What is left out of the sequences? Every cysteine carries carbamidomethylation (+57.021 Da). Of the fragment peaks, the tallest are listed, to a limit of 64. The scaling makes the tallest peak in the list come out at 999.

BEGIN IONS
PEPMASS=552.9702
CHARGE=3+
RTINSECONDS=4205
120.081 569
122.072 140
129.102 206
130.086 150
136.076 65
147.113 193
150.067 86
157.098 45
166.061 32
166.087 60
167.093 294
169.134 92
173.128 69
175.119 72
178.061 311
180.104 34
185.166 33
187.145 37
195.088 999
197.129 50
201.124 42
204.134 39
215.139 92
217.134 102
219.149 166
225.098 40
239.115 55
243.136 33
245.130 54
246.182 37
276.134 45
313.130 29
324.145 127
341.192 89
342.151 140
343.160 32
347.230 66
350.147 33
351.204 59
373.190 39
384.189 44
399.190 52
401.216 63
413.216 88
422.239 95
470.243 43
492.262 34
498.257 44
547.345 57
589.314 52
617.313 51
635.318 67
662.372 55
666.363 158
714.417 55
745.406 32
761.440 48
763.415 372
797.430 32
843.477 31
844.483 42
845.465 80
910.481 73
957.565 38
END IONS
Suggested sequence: VFQTHSPVVDSITVK
Confidence: almost certain, 99%
Mods: none | Calculated monoisotopic mass: 1655.8883 Da | Intensity explained: 25% | Protein match: Large ribosomal subunit protein bL19 (rplS, B4EUW7) | Location: 73-87 | Neutral mass: 1655.889 Da | Order not shown by the fragments: V1-S6, P7-V8, S11-I12
Peak annotations: 120.081 = imm. F, 129.102 = y1-H2O+, 130.086 = y1-NH3+, 147.113 = y1+, 219.149 = a2+, 246.182 = y2+, 347.230 = y3+, 498.257 = int PVVDS, 547.345 = y5+, 662.372 = y6+, 761.440 = y7+, 843.477 = y8-NH3+, 957.565 = y9+
Looks chimeric with: GHFPPFAGFK (2+, m/z 552.78): 195.088 = b2+, 351.204 = y3+, 422.239 = y4+, 666.363 = y6+, 763.415 = y7+, 910.481 = y8+

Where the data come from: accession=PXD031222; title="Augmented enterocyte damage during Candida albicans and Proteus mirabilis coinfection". Organisms in this study: Candida albicans and Proteus mirabilis HI4320. The sample: strain: HI4320; medium: KBM cell culture medium; treatment: none (unconditioned medium); time: 5 h. The proteins were cleaved with trypsin. Measured on Q Exactive HF.